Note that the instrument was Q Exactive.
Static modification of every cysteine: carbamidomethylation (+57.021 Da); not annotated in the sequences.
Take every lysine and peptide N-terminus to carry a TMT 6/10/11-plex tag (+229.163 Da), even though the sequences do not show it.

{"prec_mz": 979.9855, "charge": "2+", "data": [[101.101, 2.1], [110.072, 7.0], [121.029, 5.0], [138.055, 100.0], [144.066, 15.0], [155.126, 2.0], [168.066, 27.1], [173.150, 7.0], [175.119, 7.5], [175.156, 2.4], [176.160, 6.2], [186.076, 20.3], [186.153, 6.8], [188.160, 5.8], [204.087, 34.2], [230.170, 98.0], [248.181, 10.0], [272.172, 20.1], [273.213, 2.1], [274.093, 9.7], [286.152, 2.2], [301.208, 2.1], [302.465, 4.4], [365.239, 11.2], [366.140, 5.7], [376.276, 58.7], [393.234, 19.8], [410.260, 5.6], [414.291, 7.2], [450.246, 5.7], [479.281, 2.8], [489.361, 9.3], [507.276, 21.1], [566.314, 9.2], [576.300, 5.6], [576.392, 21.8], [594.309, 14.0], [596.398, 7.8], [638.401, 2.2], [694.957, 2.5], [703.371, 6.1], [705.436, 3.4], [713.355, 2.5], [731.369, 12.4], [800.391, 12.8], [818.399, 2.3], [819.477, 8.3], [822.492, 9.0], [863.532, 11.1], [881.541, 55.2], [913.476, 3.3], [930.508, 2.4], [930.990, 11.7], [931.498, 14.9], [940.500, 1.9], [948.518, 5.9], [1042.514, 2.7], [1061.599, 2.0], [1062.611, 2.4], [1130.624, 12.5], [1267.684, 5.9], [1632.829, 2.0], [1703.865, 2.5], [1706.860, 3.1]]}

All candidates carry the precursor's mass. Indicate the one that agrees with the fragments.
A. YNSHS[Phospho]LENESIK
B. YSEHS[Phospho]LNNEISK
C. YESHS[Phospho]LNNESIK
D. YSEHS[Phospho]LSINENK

Answer: A
Ion matches (b and y): 11 for A, 5 for B, 6 for C and 2 for D.

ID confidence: 0.99
Annotated peaks: 376.28 is y1, 489.36 is y2, 576.39 is y3, 705.44 is y4, 819.48 is y5, 948.52 is y6, 1061.60 is y7, 393.23 is b1, 507.28 is b2, 594.31 is b3, 731.37 is b4, 930.51 is y6-H2O, 931.50 is y6-NH3, 1130.62 is y8-H3PO4, 1267.68 is y9-H3PO4, 576.30 is b3-H2O, 713.36 is b4-H2O, 800.39 is b5-H3PO4, 913.48 is b6-H3PO4, 1042.51 is b7-H3PO4, 365.24 is a1, 479.28 is a2, 566.31 is a3, 703.37 is a4, 930.99 is prec-H3PO4++, 110.07 is H immonium, 230.17 is cleaved tag, 1062.61 is y7 M+1